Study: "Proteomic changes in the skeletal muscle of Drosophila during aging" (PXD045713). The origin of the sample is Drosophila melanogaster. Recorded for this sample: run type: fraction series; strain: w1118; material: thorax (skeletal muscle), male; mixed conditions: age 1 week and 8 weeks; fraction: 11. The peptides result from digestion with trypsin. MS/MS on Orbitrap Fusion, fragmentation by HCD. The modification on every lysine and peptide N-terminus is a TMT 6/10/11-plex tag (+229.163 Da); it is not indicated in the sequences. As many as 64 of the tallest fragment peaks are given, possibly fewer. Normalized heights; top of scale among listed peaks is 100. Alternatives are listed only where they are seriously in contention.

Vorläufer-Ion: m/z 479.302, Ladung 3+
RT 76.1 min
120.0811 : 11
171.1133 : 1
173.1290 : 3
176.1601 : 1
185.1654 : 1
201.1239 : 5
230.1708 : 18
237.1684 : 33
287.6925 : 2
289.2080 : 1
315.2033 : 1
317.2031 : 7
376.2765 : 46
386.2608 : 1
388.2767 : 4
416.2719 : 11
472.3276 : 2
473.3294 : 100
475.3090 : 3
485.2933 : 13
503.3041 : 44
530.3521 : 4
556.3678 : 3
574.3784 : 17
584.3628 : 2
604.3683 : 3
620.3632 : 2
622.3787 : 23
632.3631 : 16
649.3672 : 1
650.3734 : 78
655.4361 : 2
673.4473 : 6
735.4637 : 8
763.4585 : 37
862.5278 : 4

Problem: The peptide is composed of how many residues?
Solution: A total of 9 residues.

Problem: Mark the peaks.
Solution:
immonium F 120.0811
internal-VT-CO 173.1290
internal-VT 201.1239
tag ion 230.1708
y2 2+ 237.1684
y3 2+ 287.6925
a1 289.2080
b1 317.2031
y1 376.2765
a2 388.2767
b2 416.2719
y2 473.3294
a3 475.3090
b3-H2O 485.2933
b3 503.3041
y3-H2O 556.3678
y3 574.3784
a4 622.3787
b4-H2O 632.3631
b4 650.3734
y4-H2O 655.4361
y4 673.4473
a5 735.4637
b5 763.4585
b6 862.5278

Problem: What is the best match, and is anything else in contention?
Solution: SVSFIVTPK (99%)

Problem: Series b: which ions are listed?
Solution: b1, b2, b3, b4, b5 and b6.

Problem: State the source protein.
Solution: TEP1-F (Tep3, Q9NFV6), residues 827 to 835.

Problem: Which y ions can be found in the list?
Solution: y1, y2, y3 and y4.